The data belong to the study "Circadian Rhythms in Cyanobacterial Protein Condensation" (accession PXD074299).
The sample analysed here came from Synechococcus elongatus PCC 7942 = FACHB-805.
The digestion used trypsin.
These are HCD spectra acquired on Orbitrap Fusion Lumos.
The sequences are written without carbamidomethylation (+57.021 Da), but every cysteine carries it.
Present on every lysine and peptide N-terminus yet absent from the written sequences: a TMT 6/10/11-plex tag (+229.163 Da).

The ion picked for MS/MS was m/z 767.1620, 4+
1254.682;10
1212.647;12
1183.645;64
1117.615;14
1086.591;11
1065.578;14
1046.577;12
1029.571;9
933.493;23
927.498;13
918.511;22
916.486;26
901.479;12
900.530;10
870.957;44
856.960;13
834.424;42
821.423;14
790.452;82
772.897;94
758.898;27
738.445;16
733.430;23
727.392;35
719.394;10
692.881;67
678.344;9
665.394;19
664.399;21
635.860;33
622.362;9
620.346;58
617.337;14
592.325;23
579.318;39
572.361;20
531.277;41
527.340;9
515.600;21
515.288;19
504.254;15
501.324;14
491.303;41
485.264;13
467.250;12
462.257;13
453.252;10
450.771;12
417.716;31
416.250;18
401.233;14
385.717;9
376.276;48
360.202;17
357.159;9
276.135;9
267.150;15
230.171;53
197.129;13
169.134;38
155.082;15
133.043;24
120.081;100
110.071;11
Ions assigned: 376.28 (y1 +K); 491.30 (y2 +D); 620.35 (y3 +E); 733.43 (y4 +L); 790.45 (y5 +G); 918.51 (y6 +Q); 1065.58 (y7 +F); 1212.65 (y8 +F); 527.34 (b3 +SPI); 664.40 (b4 +H); 401.23 (b5++ +H); 900.53 (b6 +V); 450.77 (b6++); 1029.57 (b7 +E); 515.29 (b7++); 579.32 (b8++ +Q); 635.86 (b9++ +L); 692.88 (b10++ +N); 462.26 (b10+++); 772.90 (b11++ +C); 515.60 (b11+++); 821.42 (b12++ +P); 870.96 (b13++ +V); 927.50 (b14++ +I); 901.48 (y6-NH3); 169.13 (internal PV-CO); 197.13 (internal PV); 276.14 (internal FQ); 357.16 (internal CPV); 485.26 (internal PIHH); 110.07 (immonium H); 120.08 (immonium F); 133.04 (immonium C(cam)); 230.17 (whole tag)
Candidate sequences:
1) SPIHHVEQLNCPVIFFQGLEDK | secure, 99%
Modifications: only the fixed ones
Elemental formula: C134[13C]8H219N33[15N]2O38S
Precursor mass error: -0.7 ppm
Backbone bonds with an ion: 19 of 21
Measured neutral mass: 3064.619 Da
Probable co-eluting peptide: TVAAM[+15.9949]DVLAPGIGEIIGGSQR (3+, m/z 767.42): 501.32 (b3); 504.25 (y5); 572.36 (b4); 617.34 (y6); 719.39 (b5); 834.42 (b6); 916.49 (y9); 933.49 (b7); 1046.58 (b8); 1086.59 (y11); 1117.62 (b9); 1183.65 (y12); 1254.68 (y13)